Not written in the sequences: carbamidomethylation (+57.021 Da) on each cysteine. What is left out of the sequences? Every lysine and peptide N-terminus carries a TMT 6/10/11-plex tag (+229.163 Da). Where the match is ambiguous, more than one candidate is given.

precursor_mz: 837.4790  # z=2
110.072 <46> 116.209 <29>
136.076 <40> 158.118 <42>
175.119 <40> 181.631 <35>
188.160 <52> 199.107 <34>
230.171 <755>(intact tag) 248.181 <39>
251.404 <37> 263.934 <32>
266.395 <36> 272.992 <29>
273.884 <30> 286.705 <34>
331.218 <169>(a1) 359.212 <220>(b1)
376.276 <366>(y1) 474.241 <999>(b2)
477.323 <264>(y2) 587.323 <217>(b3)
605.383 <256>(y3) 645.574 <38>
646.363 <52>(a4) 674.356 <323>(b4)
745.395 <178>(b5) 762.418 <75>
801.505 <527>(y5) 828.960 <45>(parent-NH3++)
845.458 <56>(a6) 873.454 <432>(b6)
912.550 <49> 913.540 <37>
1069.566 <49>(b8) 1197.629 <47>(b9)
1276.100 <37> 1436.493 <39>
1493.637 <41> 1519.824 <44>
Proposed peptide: EDLSAQPVQTK (confidence 99%)
Formula: C67[13C]8H126N16[15N]2O24
Calculated monoisotopic mass: 1672.9401 Da
Error: +2.0 ppm
Matched intensity: 84%
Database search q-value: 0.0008
Organism: Mus musculus
Observed mass: 1672.943 Da

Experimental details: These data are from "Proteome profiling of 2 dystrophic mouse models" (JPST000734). This one is from Mus musculus. The sample: strain: C57BL/6 background; material: tibialis anterior muscle; health: mixed: healthy and Duchenne muscular dystrophy models; time: 80 weeks of age; multiplexed genotypes: wild type, mdx, mdx52 (3 mice each); fraction: IEF fraction 30. The protein sample was treated with trypsin for digestion. Instrument and fragmentation method: Q Exactive, HCD.